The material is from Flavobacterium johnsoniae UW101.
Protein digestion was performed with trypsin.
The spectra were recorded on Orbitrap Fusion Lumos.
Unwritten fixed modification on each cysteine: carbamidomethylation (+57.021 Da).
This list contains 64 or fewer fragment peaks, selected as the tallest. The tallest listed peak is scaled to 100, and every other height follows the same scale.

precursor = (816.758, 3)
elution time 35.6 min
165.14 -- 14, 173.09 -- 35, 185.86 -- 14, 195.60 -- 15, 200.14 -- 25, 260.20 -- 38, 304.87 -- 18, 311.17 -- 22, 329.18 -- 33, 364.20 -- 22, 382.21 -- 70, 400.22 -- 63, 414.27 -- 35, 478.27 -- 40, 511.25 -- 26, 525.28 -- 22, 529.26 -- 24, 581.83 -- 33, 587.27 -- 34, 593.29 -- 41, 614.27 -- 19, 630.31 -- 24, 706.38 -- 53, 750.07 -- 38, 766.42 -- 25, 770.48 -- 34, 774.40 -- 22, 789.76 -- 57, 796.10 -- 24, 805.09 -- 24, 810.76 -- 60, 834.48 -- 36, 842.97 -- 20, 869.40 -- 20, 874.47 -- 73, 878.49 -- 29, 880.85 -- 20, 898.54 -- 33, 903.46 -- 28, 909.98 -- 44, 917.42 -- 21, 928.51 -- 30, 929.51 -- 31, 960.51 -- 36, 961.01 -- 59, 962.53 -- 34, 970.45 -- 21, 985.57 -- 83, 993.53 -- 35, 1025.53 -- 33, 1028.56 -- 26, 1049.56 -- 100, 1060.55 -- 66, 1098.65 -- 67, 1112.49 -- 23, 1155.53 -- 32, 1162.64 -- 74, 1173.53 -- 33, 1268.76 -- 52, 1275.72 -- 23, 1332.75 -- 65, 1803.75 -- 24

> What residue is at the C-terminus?
Residue: lysine (K).

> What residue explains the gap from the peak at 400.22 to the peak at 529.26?
The gap comes to 129.04. The residue that fits is glutamate (E), residue mass 129.04.

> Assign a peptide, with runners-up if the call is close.
EAKAETATDAQGLLSQKLDAM[Oxidation]LK
ID confidence: 99%
Other candidates: -

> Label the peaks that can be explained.
a2 (173.09), y3-NH3(2+) (195.60), int AK (200.14), y2 (260.20), b3-H2O (311.17), b3 (329.18), b4-H2O (382.21), b4 (400.22), y4-CH4SO (414.27), y4 (478.27), b5-H2O (511.25), y9(2+) (525.28), b5 (529.26), y10(2+) (581.83), b12(2+) (587.27), y5 (593.29), b6 (630.31), y6 (706.38), y21(3+) (750.07), y14(2+) (766.42), y7-CH4SO (770.48), p-H2O(3+) (810.76), y7 (834.48), y16(2+) (874.47), y17(2+) (909.98), b9 (917.42), y18-CH4SO(2+) (928.51), y18(2+) (960.51), y18(2+)+i (961.01), y8 (962.53), b10-H2O (970.45), y9-CH4SO (985.57), y9 (1049.56), y20(2+) (1060.55), y10-CH4SO (1098.65), b12-H2O (1155.53), y10 (1162.64), b12 (1173.53), y12-CH4SO (1268.76), y12 (1332.75)